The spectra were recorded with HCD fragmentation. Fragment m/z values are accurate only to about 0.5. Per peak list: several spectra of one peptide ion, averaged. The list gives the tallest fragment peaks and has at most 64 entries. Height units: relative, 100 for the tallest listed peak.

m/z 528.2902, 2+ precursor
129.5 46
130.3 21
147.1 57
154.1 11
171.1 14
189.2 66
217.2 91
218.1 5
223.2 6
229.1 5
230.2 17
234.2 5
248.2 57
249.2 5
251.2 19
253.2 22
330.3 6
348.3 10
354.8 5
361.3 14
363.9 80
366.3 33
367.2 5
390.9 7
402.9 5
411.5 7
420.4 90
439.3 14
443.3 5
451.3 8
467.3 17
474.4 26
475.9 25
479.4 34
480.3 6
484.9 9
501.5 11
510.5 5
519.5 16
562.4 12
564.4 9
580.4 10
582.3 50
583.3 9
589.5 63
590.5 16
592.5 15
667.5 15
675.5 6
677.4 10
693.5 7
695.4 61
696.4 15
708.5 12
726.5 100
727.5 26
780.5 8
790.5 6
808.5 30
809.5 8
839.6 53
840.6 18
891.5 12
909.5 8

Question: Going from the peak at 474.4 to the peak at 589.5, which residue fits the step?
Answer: Observed difference: 115.1. Matching residue: aspartate (D). Residue mass: 115.0.

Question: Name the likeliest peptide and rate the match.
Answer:
1) SELHDLLTK (very high, 99%)

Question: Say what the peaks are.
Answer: 147.1 y1+, 189.2 a2+, 217.2 b2+, 230.2 y2-H2O+, 234.2 b4++, 248.2 y2+, 330.3 b3+, 348.3 b6++, 354.8 y6-H2O++, 361.3 y3+, 363.9 y6++, 411.5 y7-H2O++, 420.4 y7++, 439.3 a4+, 467.3 b4+, 474.4 y4+, 484.9 y8++, 519.5 precursor-H2O++, 564.4 b5-H2O+, 582.3 b5+, 583.3 b5+ 13C, 589.5 y5+, 590.5 y5+ 13C, 667.5 a6+, 677.4 b6-H2O+, 695.4 b6+, 696.4 b6+ 13C, 708.5 y6-H2O+, 726.5 y6+, 727.5 y6+ 13C, 780.5 a7+, 790.5 b7-H2O+, 808.5 b7+, 809.5 b7+ 13C, 839.6 y7+, 840.6 y7+ 13C, 891.5 b8-H2O+, 909.5 b8+

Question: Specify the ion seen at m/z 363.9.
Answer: The ion y6++ gives the peak at m/z 363.9; it corresponds to the last 6 residues (HDLLTK), charge 2+.

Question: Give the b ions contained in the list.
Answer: b2, b3, b4, b5, b6, b7 and b8.

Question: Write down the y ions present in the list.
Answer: y1, y2, y3, y4, y5, y6, y7 and y8.

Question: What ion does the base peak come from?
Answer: Peak m/z 726.5 -> y6+: the last 6 residues (HDLLTK), charge 1+.